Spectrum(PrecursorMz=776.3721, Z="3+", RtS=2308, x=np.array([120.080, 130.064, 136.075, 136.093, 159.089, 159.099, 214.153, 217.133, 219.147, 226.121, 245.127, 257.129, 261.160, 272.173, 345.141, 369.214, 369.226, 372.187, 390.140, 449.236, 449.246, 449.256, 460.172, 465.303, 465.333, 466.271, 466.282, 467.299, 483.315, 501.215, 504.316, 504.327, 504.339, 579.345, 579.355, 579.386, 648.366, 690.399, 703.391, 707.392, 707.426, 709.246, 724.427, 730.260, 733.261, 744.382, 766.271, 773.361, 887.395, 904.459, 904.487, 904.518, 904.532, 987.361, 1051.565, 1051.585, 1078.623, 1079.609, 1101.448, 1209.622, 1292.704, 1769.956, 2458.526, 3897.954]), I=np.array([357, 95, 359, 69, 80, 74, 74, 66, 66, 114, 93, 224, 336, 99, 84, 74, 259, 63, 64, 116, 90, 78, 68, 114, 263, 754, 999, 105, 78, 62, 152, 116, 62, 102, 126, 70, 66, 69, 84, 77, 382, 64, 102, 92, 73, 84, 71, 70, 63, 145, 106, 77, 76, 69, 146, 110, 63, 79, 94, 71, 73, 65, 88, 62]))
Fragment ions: [(159.09, "immonium W"), (272.17, "y2"), (345.14, "int NET"), (369.23, "y3"), (390.14, "int MEE"), (449.25, "y4-NH3"), (460.17, "b4"), (466.27, "y8-H2O^2"), (466.28, "y4"), (579.36, "y5"), (690.40, "y6-NH3"), (707.43, "y6"), (987.36, "b8-H2O"), (1101.45, "b9-NH3"), (1209.62, "y10")]
Sequence: TDENETEWLMEEIQLPPPR 90%
PTMs: none
Chemical formula: C101H155N25O36S
Precursor error: +6.8 ppm
Intensity explained: 38%
Cleavages seen: 7 of 18
Taxon: Homo sapiens
Neutral mass: 2326.094 Da
Order taken from the database: T1-N4, E5-L9, M10-I13, P18-R19

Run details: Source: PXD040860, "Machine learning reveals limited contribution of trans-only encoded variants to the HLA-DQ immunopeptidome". Organism(s): Homo sapiens. Sample conditions: run type: fraction series; strain: IHW09004; material: HLA-homozygous B lymphoblastoid cells; medium: RPMI with 15% fetal bovine serum and sodium pyruvate; extract: HLA-DQ-bound peptides (SPVL3 antibody affinity eluate); fraction: RP-HPLC fraction 26. No protease was added before measurement. Instrument | TripleTOF 5600.